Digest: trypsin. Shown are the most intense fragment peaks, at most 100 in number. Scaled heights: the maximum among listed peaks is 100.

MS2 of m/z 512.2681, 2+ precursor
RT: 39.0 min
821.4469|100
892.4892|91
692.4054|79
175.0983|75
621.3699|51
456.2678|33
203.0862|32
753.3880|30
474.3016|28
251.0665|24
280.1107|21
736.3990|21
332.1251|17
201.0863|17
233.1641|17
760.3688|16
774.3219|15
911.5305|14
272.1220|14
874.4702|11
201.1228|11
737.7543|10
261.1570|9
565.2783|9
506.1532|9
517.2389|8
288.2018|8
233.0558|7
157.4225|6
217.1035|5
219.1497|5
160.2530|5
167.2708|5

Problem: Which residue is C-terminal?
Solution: Residue: arginine (R).

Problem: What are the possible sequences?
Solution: {"MAEAFSVLR": 0.99}

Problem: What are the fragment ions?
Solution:
m/z 201.0863: int. AE
m/z 203.0862: b2
m/z 272.1220: int. AEA
m/z 288.2018: y2
m/z 332.1251: b3
m/z 474.3016: y4
m/z 621.3699: y5
m/z 692.4054: y6
m/z 821.4469: y7
m/z 874.4702: y8-H2O
m/z 892.4892: y8

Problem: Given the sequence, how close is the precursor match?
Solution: The deviation from the calculated m/z of 512.2682 is -0.2 ppm.